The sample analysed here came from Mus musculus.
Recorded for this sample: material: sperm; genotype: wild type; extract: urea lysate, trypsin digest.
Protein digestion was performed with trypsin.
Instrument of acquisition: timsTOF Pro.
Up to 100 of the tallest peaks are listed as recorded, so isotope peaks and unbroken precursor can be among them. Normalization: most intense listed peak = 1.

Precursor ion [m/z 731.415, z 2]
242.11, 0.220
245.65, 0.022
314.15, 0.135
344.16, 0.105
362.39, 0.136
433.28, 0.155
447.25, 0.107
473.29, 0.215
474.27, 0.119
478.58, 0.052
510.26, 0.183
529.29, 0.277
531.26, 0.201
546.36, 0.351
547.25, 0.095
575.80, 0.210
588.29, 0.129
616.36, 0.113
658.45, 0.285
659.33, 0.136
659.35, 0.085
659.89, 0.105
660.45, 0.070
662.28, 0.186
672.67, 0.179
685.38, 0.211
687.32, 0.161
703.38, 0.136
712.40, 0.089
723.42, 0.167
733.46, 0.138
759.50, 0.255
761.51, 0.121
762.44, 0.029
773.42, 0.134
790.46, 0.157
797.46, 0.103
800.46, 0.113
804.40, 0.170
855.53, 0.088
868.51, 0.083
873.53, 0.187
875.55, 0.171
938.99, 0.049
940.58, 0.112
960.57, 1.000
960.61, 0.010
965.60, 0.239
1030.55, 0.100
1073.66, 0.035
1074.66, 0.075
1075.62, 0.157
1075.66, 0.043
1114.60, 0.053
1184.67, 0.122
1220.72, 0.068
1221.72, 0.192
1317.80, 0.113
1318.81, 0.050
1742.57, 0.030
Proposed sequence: [+57.0215]-SPFISNTIITALK (0.70)
Precursor neutral mass: 1460.815 Da
Fragment assignments: b2 at 242.11, y6 at 658.45, y7 at 759.50, b7 at 804.40, y8-H2O at 855.53, y8 at 873.53, y9 at 960.57, b9 at 1030.55, y10 at 1073.66, b10-NH3 at 1114.60, y11 at 1220.72, y12 at 1317.80, y12 13C at 1318.81